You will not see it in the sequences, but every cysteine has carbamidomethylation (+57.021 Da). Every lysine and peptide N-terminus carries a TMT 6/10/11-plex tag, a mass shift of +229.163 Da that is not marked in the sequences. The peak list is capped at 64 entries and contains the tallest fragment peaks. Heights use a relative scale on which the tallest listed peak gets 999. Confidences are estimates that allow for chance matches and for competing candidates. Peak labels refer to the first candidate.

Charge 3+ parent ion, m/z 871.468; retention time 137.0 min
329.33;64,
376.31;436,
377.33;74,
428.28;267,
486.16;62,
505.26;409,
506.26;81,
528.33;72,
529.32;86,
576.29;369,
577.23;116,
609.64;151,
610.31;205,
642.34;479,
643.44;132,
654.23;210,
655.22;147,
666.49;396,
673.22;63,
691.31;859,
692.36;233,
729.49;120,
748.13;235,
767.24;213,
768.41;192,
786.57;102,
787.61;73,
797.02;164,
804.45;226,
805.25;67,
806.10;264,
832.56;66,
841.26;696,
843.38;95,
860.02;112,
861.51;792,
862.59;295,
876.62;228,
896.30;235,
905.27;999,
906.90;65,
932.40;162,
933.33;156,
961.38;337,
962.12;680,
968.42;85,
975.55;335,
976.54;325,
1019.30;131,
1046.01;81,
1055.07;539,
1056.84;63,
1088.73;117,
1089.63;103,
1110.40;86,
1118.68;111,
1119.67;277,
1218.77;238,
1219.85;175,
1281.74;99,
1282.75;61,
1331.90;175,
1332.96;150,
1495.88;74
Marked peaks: y1 376.31, y2 505.26, y3 576.29, y4 691.31, y5 804.45, y6 861.51, y7 932.40, y9 1118.68, y10 1281.74, b1 329.33, b2 428.28, b3 529.32, b4 642.34, b5 729.49, b9 2+ 528.33, b10 1218.77, b10 2+ 610.31, b11 2+ 666.49, b12 2+ 748.13, b14 2+ 841.26, b15 2+ 876.62, b16 2+ 905.27, b17 2+ 961.38, b18 2+ 1019.30, y4-H2O 673.22, y6-H2O 843.38, y1 isotope 377.33, y2 isotope 506.26, y3 isotope 577.23, b4 isotope 643.44, y4 isotope 692.36, y6 isotope 862.59, b10 isotope 1219.85, y10 isotope 1282.75
Peptide: VVTISGPDGYIYDAAGLN[Deamidated]AEK 0.98
Elemental formula: C112[13C]8H188N24[15N]2O38
Theoretical neutral mass: 2611.3787 Da
Cleavages seen: 16 of 20
Protein: Glutamate dehydrogenase (PAPYR_7442, A0ABQ8UCY7)
Location: 256-276
Species: Paratrimastix pyriformis

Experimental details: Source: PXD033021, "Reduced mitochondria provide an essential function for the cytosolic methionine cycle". Taxon: Paratrimastix pyriformis. The protein sample was treated with trypsin for digestion. Spectra from Orbitrap Fusion, fragmentation method CID. Fragments were measured at unit resolution, so match them within 0.5 m/z.